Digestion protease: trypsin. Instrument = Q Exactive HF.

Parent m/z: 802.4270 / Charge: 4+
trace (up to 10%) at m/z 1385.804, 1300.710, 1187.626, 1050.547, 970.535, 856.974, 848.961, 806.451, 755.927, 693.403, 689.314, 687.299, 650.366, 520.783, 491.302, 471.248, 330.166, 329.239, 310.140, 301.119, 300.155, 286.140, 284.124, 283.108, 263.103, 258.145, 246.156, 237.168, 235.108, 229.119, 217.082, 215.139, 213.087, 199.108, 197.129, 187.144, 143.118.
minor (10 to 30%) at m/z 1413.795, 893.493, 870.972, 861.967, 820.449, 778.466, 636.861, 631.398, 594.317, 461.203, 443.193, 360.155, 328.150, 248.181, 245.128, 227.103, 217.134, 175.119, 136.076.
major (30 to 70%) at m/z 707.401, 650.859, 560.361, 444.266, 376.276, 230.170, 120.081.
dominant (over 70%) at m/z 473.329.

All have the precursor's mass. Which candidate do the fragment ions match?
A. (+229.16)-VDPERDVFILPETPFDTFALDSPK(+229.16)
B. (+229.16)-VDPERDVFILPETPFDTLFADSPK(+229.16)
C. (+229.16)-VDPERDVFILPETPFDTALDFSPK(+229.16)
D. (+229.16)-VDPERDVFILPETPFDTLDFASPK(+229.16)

D, which is (+229.16)-VDPERDVFILPETPFDTLDFASPK(+229.16). How many b and y ions match? 18 for A, 19 for B, 18 for C and 21 for D.

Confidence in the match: 90%
Fragment assignments: 120.081 -> imm F | 187.144 -> int(TL-CO) | 197.129 -> int(TL-H2O) | 199.108 -> int(TP) | 213.087 -> int(DP) | 215.139 -> int(TL) | 217.082 -> int(DT) | 217.134 -> int(PF-CO) | 227.103 -> int(PE) | 229.119 -> int(LD) | 230.170 -> tag ion | 235.108 -> int(FD-CO) | 237.168 -> y2^2 | 245.128 -> int(PF) | 263.103 -> int(FD) | 310.140 -> int(PET-H2O) | 328.150 -> int(PET) | 329.239 -> b1 | 330.166 -> int(DTL) | 360.155 -> int(PFD) | 376.276 -> y1 | 444.266 -> b2 | 461.203 -> int(TPFD) | 471.248 -> b6^2 | 473.329 -> y2 | 520.783 -> b7^2 | 560.361 -> y3 | 594.317 -> b8^2 | 631.398 -> y4 | 650.859 -> b9^2 | 687.299 -> int(PETPFD) | 689.314 -> int(PFDTLD) | 707.401 -> b10^2 | 755.927 -> b11^2 | 778.466 -> y5 | 820.449 -> b12^2 | 861.967 -> b13-H2O^2 | 870.972 -> b13^2 | 893.493 -> y6 | 1050.547 -> b16^2 | 1187.626 -> b8 | 1300.710 -> b9 | 1385.804 -> a10 | 1413.795 -> b10